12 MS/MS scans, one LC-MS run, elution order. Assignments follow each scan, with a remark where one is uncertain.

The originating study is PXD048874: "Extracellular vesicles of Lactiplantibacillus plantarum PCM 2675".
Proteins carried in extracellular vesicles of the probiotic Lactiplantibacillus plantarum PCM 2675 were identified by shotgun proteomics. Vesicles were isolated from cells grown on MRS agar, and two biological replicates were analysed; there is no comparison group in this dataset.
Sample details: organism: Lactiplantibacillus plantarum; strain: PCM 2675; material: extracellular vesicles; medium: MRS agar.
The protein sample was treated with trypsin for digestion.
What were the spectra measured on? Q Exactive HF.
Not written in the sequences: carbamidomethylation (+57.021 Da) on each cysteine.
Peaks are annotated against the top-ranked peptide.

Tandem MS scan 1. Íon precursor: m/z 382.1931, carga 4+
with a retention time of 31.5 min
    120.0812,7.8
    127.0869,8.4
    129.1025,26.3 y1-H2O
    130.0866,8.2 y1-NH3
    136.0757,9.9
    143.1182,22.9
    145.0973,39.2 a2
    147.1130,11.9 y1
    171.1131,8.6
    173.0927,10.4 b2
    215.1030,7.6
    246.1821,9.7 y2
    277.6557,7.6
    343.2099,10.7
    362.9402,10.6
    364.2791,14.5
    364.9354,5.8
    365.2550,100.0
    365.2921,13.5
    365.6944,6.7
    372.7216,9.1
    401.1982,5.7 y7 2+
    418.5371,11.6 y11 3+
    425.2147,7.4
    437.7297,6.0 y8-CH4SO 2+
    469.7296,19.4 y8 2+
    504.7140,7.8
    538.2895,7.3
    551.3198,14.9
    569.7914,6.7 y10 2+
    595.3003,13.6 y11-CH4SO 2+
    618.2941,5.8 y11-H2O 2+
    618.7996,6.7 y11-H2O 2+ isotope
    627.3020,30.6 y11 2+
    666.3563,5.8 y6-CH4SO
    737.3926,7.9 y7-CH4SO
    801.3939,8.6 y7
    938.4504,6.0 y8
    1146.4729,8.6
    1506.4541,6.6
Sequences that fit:
  TAVDSLHAM(ox)AHEVK as its M+1 isotope	99%

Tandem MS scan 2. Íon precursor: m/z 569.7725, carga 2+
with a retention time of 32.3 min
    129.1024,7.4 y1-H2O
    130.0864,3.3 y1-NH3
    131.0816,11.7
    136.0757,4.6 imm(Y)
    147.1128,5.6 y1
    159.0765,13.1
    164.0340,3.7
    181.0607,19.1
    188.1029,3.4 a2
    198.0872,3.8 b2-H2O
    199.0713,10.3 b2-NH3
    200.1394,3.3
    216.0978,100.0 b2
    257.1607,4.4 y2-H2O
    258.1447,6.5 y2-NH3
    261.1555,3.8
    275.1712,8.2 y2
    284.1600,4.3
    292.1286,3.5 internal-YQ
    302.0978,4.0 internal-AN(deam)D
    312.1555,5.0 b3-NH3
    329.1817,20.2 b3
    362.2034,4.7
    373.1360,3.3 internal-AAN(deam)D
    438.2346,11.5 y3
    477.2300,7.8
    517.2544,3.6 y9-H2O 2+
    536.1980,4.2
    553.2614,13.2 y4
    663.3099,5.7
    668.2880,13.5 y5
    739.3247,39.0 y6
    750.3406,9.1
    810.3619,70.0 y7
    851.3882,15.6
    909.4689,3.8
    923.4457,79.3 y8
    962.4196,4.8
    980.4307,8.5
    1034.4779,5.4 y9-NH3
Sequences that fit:
  SQLAAN(deam)DYQK	99%

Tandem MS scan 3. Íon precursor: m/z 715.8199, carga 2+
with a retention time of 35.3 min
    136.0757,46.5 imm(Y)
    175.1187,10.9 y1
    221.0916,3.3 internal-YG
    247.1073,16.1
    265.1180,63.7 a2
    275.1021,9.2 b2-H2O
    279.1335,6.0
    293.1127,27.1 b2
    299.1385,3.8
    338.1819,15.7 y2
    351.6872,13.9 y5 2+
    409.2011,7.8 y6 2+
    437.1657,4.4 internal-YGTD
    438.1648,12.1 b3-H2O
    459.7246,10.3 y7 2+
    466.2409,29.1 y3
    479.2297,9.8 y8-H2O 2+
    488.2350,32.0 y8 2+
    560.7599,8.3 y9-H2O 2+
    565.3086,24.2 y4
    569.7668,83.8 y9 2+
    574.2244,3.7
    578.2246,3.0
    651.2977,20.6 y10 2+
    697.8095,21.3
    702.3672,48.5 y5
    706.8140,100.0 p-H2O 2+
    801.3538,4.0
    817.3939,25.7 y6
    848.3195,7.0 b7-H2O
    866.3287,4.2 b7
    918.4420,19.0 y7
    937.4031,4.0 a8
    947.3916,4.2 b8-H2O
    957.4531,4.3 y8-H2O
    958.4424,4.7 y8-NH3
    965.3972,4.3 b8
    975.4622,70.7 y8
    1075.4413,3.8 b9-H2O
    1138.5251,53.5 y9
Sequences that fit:
  EYYGTDHVQYR	99%

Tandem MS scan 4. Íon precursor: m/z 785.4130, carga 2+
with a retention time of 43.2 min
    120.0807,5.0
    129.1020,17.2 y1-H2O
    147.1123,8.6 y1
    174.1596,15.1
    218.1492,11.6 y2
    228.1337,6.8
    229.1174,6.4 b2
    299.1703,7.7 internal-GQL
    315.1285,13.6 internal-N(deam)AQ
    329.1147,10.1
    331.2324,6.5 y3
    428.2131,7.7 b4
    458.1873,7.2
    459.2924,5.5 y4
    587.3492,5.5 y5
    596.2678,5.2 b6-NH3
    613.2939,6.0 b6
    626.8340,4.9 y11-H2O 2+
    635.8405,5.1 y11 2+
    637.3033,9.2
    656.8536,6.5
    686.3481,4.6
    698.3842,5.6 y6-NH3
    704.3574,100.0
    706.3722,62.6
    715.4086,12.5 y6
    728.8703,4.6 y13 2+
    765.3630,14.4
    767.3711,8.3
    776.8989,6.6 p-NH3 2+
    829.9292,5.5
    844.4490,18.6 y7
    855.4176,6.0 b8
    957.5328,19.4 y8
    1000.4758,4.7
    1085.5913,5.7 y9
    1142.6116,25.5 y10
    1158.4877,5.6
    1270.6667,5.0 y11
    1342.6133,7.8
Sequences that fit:
  IN(deam)AQGQLEQQQLAK	95%

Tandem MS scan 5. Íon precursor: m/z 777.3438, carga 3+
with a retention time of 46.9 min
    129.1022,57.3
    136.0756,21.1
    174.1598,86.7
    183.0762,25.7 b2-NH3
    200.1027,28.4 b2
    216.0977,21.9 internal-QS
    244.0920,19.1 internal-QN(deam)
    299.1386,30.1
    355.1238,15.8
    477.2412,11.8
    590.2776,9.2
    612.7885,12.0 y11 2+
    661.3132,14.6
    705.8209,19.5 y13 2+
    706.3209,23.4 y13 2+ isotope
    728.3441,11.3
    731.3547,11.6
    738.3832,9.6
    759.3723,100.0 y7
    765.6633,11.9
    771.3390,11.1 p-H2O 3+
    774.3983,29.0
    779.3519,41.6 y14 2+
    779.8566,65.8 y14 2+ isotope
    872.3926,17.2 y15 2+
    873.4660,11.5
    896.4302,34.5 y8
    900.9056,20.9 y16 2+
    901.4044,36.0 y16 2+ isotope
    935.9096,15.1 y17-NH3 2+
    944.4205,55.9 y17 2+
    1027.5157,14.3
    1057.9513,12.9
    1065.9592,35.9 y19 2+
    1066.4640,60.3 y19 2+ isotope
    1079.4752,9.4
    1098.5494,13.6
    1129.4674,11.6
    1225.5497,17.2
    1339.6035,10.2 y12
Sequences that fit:
  AQN(deam)QSGWFADDNVHPNTTGNR	85%
  AQNQ(deam)SGWFADDNVHPNTTGNR	10%
The fragments leave the site open.

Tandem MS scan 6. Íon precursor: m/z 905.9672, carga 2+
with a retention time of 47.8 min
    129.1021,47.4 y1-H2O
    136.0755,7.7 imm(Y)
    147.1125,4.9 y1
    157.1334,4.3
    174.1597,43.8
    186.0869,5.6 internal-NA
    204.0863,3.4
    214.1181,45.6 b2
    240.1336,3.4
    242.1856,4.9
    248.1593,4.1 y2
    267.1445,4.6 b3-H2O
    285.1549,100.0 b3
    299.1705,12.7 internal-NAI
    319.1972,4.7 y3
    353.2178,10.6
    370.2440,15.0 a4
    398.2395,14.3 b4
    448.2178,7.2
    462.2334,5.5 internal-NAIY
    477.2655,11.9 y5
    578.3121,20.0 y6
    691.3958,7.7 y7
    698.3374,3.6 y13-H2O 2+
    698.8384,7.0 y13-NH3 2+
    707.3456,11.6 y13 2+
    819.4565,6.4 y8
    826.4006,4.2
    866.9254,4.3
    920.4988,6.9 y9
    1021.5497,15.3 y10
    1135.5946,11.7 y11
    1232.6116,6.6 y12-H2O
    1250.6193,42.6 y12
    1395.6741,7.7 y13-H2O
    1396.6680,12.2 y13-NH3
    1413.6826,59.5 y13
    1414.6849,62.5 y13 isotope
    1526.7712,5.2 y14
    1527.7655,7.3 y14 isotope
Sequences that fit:
  VNAIYN(deam)NTTQITGTATK	85%
  VNAIYNN(deam)TTQITGTATK	5%
The fragments leave the site open.

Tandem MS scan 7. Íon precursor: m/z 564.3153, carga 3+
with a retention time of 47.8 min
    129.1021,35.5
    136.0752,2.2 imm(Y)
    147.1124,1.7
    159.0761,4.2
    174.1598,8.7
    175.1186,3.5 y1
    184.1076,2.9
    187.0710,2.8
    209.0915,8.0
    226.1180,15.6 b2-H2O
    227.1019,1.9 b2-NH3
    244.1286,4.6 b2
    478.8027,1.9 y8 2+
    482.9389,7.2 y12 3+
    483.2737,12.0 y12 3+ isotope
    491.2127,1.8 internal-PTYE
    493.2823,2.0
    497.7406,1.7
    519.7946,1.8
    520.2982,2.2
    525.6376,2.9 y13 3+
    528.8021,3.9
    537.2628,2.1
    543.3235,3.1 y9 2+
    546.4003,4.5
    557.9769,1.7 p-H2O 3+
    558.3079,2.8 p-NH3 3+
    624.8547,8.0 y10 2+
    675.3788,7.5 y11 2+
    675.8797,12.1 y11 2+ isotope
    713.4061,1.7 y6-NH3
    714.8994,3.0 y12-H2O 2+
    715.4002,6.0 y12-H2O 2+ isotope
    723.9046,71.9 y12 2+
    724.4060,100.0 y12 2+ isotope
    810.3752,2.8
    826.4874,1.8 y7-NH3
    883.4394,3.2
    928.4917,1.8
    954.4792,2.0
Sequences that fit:
  DKPTYEIINVVSRR as its M+1 isotope	90%

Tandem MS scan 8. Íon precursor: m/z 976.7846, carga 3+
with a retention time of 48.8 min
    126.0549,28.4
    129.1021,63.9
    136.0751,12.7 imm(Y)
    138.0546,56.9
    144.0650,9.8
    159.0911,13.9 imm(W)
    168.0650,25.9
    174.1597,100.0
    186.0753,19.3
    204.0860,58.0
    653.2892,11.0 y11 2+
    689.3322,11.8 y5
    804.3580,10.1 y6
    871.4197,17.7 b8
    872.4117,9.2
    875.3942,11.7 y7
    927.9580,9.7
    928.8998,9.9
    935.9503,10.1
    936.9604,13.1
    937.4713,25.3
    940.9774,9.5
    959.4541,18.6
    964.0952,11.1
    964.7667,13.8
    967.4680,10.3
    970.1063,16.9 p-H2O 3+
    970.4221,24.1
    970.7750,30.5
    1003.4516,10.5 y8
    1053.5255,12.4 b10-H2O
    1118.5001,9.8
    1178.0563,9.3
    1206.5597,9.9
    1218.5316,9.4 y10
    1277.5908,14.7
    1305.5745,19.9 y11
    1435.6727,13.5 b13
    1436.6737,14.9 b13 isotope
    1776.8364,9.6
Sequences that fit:
  RVDQVTGDVTYSNWSTNQADHTFER as its M+2 isotope	90%

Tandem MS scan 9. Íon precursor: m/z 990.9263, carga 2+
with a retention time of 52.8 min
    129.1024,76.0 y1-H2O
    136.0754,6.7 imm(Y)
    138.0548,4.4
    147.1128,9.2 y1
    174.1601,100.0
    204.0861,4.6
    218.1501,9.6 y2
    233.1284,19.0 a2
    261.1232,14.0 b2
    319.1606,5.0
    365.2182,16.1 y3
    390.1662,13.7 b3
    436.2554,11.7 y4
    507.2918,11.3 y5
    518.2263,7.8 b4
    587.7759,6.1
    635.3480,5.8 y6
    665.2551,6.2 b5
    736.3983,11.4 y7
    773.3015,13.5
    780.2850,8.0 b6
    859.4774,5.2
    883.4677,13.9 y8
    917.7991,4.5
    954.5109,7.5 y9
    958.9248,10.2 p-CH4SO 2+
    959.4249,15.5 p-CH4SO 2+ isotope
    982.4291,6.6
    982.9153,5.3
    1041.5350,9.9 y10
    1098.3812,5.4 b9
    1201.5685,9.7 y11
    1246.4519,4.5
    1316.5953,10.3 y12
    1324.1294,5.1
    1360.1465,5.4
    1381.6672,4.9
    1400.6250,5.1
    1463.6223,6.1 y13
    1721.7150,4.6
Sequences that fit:
  PYEQM(ox)DCSAFTQAAFAK	99%

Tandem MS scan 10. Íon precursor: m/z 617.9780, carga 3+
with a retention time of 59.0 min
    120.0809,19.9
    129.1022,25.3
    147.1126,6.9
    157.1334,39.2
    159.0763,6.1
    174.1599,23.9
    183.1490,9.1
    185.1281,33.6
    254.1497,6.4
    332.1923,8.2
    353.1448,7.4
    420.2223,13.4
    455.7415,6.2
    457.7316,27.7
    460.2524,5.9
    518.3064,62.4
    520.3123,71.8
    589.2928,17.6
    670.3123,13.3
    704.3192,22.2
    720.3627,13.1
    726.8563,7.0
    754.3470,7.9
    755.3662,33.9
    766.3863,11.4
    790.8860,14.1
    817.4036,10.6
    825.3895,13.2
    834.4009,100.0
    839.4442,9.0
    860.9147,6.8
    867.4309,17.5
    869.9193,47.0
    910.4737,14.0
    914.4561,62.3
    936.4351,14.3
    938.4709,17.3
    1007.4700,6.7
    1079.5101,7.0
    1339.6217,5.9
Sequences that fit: unassigned

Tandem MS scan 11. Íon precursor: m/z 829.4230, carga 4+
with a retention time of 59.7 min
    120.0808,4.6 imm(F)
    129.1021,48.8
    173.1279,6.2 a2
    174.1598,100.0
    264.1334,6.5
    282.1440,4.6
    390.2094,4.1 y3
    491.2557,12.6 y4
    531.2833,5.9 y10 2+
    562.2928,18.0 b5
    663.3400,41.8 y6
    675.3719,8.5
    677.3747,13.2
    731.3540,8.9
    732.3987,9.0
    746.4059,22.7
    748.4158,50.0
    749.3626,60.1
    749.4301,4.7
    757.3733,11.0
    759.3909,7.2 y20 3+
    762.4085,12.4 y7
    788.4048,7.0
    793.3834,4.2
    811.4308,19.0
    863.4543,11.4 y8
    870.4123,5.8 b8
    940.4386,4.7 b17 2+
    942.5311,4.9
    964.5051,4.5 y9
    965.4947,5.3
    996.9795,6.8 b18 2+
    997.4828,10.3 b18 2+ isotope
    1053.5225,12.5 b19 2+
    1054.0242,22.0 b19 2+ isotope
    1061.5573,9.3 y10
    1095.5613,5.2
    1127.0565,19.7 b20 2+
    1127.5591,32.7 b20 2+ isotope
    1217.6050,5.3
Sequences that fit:
  VTM(ox)TLGHNPANQFVESHLLFPTTVTATNTR as its M+1 isotope	90%

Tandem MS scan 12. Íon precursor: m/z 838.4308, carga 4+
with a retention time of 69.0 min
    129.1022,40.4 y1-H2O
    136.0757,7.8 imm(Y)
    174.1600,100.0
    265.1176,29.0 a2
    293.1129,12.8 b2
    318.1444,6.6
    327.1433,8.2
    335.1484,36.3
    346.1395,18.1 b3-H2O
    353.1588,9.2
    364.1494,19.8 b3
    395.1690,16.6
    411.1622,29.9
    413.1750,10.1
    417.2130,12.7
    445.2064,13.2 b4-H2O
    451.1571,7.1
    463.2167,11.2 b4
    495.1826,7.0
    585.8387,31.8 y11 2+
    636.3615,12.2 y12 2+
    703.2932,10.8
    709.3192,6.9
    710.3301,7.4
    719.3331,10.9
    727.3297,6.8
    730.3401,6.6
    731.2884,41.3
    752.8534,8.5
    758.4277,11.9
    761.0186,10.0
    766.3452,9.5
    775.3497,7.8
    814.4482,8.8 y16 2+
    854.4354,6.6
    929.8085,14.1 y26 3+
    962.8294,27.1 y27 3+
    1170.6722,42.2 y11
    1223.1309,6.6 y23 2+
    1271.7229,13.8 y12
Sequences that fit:
  EYAVVNLDGLNRFDDGAEVTPESLKEAGLVK as its M+2 isotope	90%